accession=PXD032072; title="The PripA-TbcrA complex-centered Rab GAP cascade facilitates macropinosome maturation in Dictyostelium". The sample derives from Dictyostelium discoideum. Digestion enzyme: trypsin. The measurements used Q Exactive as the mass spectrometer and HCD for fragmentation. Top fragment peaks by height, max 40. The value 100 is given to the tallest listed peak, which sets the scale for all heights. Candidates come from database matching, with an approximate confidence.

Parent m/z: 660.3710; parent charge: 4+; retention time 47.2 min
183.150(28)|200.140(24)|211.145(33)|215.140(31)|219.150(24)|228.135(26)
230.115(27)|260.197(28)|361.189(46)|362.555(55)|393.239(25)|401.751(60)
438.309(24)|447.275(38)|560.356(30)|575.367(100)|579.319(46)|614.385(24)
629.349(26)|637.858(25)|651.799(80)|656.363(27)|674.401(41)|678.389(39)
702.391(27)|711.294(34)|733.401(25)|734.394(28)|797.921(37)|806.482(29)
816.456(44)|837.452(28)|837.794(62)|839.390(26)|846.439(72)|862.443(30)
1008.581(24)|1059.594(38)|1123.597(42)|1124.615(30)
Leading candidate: KPLVHINLEETQLDTTKVTM(+15.99)ALK, confident
Modifications: oxidation on M20 | Formula: C116H200N30O37S | Calculated mass: 2637.4411 Da | Precursor mass error: +5.2 ppm | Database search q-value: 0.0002 | From protein: Leucine-rich repeat-containing protein (DDB_G0293920, Q54B43) | Residues: 364-386 | Measured neutral mass: 2637.455 Da | Order not fixed by the main ion series: P2-V4, I6-N7, Q12-L13, T19-A21, L22-K23
Ions assigned: int. IN-CO = 200.140; b4-NH3 2+ = 211.145; int. IN = 228.135; int. TQ = 230.115; y2 = 260.197; b7-NH3 2+ = 393.239; b7 2+ = 401.751; b4 = 438.309; int. PLVH = 447.275; int. PLVHI = 560.356; b5 = 575.367; y5 = 579.319; y6-CH4SO = 614.385; b11-NH3 2+ = 629.349; b11 2+ = 637.858; int. PLVHIN = 674.401; y6 = 678.389; y13 2+ = 733.401; y19 3+ = 734.394; y14 2+ = 797.921; y7 = 806.482; y22 3+ = 837.452; y22 3+ M+1 = 837.794; y15 2+ = 862.443; y9 = 1008.581; y10 = 1123.597